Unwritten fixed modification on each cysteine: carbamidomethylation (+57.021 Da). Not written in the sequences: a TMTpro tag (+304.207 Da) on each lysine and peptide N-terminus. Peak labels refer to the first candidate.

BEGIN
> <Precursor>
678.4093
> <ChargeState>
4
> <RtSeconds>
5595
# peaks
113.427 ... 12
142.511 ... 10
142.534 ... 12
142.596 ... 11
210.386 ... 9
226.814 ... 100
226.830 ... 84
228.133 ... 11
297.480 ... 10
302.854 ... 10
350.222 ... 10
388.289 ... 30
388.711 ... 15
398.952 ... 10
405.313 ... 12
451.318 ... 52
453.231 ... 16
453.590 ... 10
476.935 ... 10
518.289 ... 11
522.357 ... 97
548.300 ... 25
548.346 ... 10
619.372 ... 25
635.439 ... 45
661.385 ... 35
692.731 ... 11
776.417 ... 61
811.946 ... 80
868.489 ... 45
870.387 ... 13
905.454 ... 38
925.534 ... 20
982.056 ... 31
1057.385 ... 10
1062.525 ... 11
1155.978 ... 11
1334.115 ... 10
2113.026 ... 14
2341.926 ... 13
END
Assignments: 451.318: y1; 522.357: y2; 635.439: y3; 548.300: b2; 661.385: b3; 776.417: b4; 905.454: b5; 811.946: b9(2+); 868.489: b10(2+); 982.056: b12(2+); 228.133: internal-LN; 619.372: internal-DKA
Best hit: DQIDEVDKALLNLLAK
Chance of being right: 99%
Chemical formula: C103[13C]21H211N23[15N]6O36
Theoretical neutral mass: 2709.6098 Da
Precursor mass error: -0.6 ppm
Share of listed intensity explained: 52%
Measured neutral mass: 2709.608 Da
Order not shown by the fragments: D1-Q2, V6-A9, L11-N12

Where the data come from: The proteins underwent trypsin digestion. MS instrument: Orbitrap Fusion Lumos.